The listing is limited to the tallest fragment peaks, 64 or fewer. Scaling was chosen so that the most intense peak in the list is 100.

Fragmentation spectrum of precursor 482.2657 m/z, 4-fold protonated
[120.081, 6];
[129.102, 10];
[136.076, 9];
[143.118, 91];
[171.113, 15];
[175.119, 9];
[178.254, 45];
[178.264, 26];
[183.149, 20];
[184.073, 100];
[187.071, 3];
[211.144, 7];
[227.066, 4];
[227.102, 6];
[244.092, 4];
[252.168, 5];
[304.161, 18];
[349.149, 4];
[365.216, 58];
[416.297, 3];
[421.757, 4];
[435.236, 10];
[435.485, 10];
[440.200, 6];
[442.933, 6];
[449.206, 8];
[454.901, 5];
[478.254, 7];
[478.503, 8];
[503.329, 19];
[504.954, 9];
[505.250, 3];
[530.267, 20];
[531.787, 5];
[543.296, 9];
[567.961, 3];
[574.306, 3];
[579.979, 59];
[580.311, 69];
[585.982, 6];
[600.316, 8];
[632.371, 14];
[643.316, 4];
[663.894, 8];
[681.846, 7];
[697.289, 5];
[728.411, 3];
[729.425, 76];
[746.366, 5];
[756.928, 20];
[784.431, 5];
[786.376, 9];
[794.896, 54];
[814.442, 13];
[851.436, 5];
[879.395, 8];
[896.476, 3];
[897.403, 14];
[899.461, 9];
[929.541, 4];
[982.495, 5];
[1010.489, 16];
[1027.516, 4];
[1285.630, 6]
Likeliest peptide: GIQDGEQRISLPESLKR
Confidence: secure, 99%
Alternative assignments: none in contention
Modifications: none | Chemical formula: C81H140N26O28 | Calculated monoisotopic mass: 1925.0330 Da | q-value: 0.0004 | Order not shown by the fragments: G1-I2, Q7-I9, L15-K16
Identified fragments: a2 at 143.118 | b2 at 171.113 | y1 at 175.119 | y4++ at 252.168 | y6++ at 365.216 | y3 at 416.297 | y7++ at 421.757 | y11+++ at 442.933 | y4 at 503.329 | y13+++ at 504.954 | y14+++ at 543.296 | y15+++ at 585.982 | y5 at 632.371 | y11++ at 663.894 | y12++ at 728.411 | y6 at 729.425 | y13++ at 756.928 | y14++ at 814.442 | y8 at 929.541

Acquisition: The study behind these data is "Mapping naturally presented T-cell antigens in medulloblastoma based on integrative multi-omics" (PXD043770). The sample was taken from Homo sapiens. Sample details: material: brain tumor tissue; clinical group: medulloblastoma; extract: HLA class II immunoprecipitation (Tü39 and L243). The samples were not digested with a protease. Data were collected with HCD fragmentation on Orbitrap Fusion Lumos.